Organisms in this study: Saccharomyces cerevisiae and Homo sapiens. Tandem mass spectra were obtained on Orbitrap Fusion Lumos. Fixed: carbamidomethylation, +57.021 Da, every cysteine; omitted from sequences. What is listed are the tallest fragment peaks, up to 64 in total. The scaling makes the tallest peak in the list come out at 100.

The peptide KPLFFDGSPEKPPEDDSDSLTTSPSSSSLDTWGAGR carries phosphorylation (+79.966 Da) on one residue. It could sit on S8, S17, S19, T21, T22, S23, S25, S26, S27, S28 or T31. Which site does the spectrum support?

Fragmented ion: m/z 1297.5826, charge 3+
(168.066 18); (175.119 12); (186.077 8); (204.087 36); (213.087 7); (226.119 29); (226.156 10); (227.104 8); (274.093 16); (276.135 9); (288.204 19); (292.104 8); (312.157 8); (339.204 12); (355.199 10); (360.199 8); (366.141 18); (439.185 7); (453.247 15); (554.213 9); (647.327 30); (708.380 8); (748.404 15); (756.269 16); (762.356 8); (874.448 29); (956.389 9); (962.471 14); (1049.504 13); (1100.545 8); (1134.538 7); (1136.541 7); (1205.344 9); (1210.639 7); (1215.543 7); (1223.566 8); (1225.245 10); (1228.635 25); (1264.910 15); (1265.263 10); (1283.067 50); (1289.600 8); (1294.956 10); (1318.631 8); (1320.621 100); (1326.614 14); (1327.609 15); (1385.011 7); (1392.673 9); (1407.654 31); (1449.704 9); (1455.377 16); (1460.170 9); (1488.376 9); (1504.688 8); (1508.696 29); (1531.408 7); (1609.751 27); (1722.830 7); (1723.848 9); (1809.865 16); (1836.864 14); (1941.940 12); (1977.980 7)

For y25 2+ at 1283.067, b11 at 1326.614 and y28 2+ at 1460.170, S8 gives a match and placement on S17 gives none. The ions y25 2+ at 1283.067, b11 at 1326.614 and y28 2+ at 1460.170 fit S8 and not S19. S8 accounts for y25 2+ at 1283.067, b11 at 1326.614 and y16 at 1609.751, which T21 cannot do. Result: site S8, KPLFFDGS(ph)PEKPPEDDSDSLTTSPSSSSLDTWGAGR.

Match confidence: 99%
Marked peaks: 175.119 (y1); 226.156 (b2); 227.104 (PE internal); 355.199 (PEK internal); 360.199 (y4); 439.185 (PPED internal); 554.213 (PPEDD internal); 647.327 (y6); 748.404 (b6); 762.356 (y7); 874.448 (b8-H3PO4); 962.471 (y9); 1049.504 (y10); 1100.545 (b10-H3PO4); 1136.541 (y11); 1223.566 (y12); 1228.635 (b11-H3PO4); 1283.067 (y25 2+); 1320.621 (y13); 1326.614 (b11); 1327.609 (b11 iso1); 1407.654 (y14); 1460.170 (y28 2+); 1508.696 (y15); 1609.751 (y16); 1722.830 (y17); 1723.848 (y17 iso1); 1809.865 (y18)